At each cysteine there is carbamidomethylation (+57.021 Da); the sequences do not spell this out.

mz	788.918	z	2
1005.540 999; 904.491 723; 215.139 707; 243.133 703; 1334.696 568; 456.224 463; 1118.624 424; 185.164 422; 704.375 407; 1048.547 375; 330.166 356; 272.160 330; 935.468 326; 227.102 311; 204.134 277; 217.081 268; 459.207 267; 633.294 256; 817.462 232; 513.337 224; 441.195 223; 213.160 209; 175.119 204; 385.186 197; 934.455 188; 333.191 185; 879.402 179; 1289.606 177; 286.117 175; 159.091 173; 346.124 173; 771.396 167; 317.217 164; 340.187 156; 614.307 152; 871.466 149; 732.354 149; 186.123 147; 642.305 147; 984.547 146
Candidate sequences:
* IESELTSICNGILK (confidence 0.98)
Modified residues: only the fixed ones | Elemental formula: C67H117N17O24S | Monoisotopic mass: 1575.8178 Da | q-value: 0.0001 | Observed mass: 1575.821 Da | Residues whose order the peaks leave open: I1-E2, C9-K14
Interpreted peaks: 215.139 a2 | 217.081 int. ES | 243.133 b2 | 330.166 b3 | 346.124 int. ESE | 441.195 b4-H2O | 459.207 b4 | 704.375 y6 | 817.462 y7 | 904.491 y8 | 1005.540 y9 | 1118.624 y10 | 1334.696 y12

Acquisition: Sampled organism(s): Nicotiana benthamiana. The sample: material: leaf; treatment: biotin labelling; time: 2 h; extract: streptavidin enrichment of biotinylated proteins. Digested with trypsin. Fragmentation was carried out by HCD, with Q Exactive as the instrument.